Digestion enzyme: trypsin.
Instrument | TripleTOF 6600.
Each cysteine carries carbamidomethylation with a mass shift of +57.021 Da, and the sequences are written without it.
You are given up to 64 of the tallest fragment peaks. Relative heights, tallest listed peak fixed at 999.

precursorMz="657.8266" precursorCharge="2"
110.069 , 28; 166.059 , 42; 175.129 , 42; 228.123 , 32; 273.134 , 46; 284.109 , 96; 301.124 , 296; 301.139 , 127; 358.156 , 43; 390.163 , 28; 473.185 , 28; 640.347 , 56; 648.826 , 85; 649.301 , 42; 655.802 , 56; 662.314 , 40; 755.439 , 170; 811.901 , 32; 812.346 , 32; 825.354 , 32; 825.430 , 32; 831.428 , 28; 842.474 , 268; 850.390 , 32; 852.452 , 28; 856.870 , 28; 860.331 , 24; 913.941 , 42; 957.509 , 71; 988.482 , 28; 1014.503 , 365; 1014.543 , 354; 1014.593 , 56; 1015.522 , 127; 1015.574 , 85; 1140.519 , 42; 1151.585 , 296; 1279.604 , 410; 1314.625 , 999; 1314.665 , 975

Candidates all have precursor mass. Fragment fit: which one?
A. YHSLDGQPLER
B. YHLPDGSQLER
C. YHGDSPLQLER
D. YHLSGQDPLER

Choice C (YHGDSPLQLER). Tally of matched b and y ions: 4 for A, 4 for B, 9 for C and 4 for D.

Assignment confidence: 99%
Fragment assignments:
mz,ion
1014.503,y9
301.124,b2
1151.585,y10
842.474,y7
755.439,y6
648.826,parent-18^2+
957.509,y8
273.134,a2
358.156,b3
649.301,parent-17^2+
1140.519,b10
110.069,imm(H)
473.185,b4